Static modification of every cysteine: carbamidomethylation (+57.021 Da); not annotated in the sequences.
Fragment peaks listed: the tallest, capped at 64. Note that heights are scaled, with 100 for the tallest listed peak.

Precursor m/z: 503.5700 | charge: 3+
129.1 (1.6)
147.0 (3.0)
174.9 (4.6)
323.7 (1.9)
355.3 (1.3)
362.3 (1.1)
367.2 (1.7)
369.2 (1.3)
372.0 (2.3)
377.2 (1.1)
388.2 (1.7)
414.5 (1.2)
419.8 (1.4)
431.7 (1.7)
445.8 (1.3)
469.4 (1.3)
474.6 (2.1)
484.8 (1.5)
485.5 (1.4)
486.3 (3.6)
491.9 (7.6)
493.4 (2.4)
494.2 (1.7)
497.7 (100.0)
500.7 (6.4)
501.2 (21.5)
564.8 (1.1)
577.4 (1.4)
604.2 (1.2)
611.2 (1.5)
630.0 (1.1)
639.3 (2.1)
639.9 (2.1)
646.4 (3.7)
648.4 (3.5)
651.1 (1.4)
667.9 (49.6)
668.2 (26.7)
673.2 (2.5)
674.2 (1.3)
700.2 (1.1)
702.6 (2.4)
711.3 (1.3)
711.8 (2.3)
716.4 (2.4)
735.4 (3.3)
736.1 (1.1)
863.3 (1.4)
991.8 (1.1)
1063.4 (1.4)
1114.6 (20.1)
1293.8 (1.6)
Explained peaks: 474.6 y12^3 | 491.9 y8-18^2 | 497.7 precursor-18^3 | 501.2 y8^2 | 639.3 y10^2 | 646.4 y5 | 667.9 y11^2 or b12^2 | 702.6 y12-18^2 | 735.4 b7 | 1114.6 y9
Top hit: SSGYNPEKPMENR (99%)
PTMs: none
Molecular formula: C62H97N19O23S
Theoretical neutral mass: 1507.6725 Da
Error: +10.3 ppm
Explained intensity: 67%
From protein: Sulfite reductase, dissimilatory-type, subunit beta (dsrB, A0A975GSN7)
Location: 5-17
Protein's organism: Desulfonema magnum
Cleavage: one end was not made by the enzyme

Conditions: Organism: Desulfonema magnum str. Montpellier. Sample conditions: material: cells; medium: fumarate; extract: whole-cell lysate, in-solution tryptic digest (shotgun). The digest was prepared with trypsin. Which instrument? Bruker Daltonics amaZon series. MS2 resolution: low (0.5 m/z tolerance).